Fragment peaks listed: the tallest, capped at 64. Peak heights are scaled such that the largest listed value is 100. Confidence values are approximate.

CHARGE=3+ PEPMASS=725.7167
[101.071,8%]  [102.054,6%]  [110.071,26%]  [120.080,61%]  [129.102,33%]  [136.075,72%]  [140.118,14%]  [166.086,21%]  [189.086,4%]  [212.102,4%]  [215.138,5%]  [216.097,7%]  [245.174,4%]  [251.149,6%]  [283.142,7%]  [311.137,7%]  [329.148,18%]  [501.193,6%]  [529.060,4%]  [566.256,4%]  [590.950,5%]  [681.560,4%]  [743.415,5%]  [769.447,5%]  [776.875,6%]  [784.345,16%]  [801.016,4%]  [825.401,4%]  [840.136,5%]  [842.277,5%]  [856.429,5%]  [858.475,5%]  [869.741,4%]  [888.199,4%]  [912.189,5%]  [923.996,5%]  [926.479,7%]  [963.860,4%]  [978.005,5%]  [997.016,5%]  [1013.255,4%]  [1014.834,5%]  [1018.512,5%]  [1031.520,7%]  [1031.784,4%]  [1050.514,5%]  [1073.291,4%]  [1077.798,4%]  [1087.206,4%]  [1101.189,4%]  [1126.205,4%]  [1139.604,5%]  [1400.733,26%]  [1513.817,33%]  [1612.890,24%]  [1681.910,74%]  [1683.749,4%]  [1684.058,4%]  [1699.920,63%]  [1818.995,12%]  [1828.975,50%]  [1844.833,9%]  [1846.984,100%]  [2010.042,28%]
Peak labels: 166.086 y1 +F, 329.148 y2 +Y, 858.475 y14^2, 1400.733 b12, 1513.817 b13 +I, 1612.890 b14 +V, 1699.920 b15 +S, 1846.984 b16 +F, 923.996 b16^2, 2010.042 b17 +Y, 311.137 y2-H2O, 1681.910 b15-H2O, 1828.975 b16-H2O, 997.016 b17-NH3^2, 1818.995 a16, 216.097 QS internal, 101.071 imm(Q), 102.054 imm(E), 120.080 imm(F), 136.075 imm(Y)
Proposed sequence: KDESDKKIIQSQIVSFYF [fairly high]
Elemental formula: C100H155N23O31 | Matched intensity: 69% | Cleavages seen: 7 of 17 | Neutral mass: 2174.128 Da

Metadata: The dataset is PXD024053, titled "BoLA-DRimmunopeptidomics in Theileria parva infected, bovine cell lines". Sample from Bos taurus. Take into account that no protease digestion was applied to these peptides.